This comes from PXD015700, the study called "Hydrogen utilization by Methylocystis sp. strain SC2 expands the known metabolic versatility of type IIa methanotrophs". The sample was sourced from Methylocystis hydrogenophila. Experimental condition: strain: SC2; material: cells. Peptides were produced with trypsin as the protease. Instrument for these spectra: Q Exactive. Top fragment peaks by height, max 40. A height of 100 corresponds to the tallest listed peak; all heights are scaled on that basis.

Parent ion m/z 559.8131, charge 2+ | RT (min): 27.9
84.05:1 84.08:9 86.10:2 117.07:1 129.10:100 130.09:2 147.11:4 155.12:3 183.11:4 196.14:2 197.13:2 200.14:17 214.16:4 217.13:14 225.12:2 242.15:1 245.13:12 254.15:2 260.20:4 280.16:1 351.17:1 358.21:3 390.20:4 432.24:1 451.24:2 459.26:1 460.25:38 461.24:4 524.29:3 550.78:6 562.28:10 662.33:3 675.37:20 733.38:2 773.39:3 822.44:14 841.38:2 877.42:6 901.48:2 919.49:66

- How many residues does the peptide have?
  Number of residues: 11.

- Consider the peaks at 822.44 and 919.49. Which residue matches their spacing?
  The interval measures 97.05 and matches proline (P), residue mass 97.05.

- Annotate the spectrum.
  {"147.11": "y1+ +K", "390.20": "y4+ +GGE", "461.24": "y5+ +A", "562.28": "y6+ +T", "675.37": "y7+ +L", "822.44": "y8+ +F", "919.49": "y9+ +P", "460.25": "y9++", "524.29": "y10++ +K", "200.14": "b2+ +AK", "129.10": "y1-H2O+", "130.09": "y1-NH3+", "901.48": "y9-H2O+", "451.24": "y9-H2O++", "183.11": "b2-NH3+", "280.16": "b3-NH3+", "217.13": "int PF-CO", "245.13": "int PF", "358.21": "int PFL", "459.26": "int PFLT", "84.05": "imm E-H2O", "84.08": "imm K-NH3", "86.10": "imm L/I"}

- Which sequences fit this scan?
  AKPFLTAGGEK
Probability: 99%